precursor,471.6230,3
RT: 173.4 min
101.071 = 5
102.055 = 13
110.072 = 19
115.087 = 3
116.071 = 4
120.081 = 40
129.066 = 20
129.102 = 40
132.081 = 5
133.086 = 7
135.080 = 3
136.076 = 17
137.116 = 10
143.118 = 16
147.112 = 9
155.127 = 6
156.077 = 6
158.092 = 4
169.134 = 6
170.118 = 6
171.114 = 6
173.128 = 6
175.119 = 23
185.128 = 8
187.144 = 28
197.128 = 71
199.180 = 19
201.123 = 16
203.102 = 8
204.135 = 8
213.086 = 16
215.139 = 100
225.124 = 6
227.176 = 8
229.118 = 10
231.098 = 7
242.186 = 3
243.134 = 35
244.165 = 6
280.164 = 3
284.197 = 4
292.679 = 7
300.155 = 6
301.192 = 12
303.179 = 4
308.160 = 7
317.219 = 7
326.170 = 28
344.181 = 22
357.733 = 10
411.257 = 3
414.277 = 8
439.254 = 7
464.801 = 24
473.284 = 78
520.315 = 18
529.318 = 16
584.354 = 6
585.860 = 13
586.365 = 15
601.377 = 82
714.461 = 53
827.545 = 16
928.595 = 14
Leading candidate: EILETLIKGLQR
Conf.: 0.99
Modifications: none
Error: +5.2 ppm
Cleavages seen: 9 of 11
Organism: Homo sapiens
Observed mass: 1411.847 Da
Peak annotations: y1 = 175.119; y2 = 303.179; y4 = 473.284; y5 = 601.377; y5(2+) = 301.192; y6 = 714.461; y6(2+) = 357.733; y7 = 827.545; y7(2+) = 414.277; y8 = 928.595; y8(2+) = 464.801; y9(2+) = 529.318; y10(2+) = 585.860; b2 = 243.134; y1-NH3 = 158.092; y5-NH3 = 584.354; y5-NH3(2+) = 292.679; y9-H2O(2+) = 520.315; b2-H2O = 225.124; a1 = 102.055; a2 = 215.139; int(GL-CO) = 143.118; int(GL) = 171.114; int(IL-CO) = 199.180; int(ET-CO) = 203.102; int(ET-H2O) = 213.086; int(IL) = 227.176; int(ET) = 231.098; int(IK) = 242.186; int(LET-H2O) = 326.170; int(LET) = 344.181; Imm-Q = 101.071; y10(2+) iso1 = 586.365

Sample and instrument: Species of origin: Homo sapiens. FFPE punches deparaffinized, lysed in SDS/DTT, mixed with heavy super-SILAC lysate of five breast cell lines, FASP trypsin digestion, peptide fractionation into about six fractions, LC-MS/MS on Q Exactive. Conditions of this sample: material: breast tumour tissue (FFPE) spiked with super-SILAC mix. The protease here was trypsin. MS2 fragmentation method: HCD.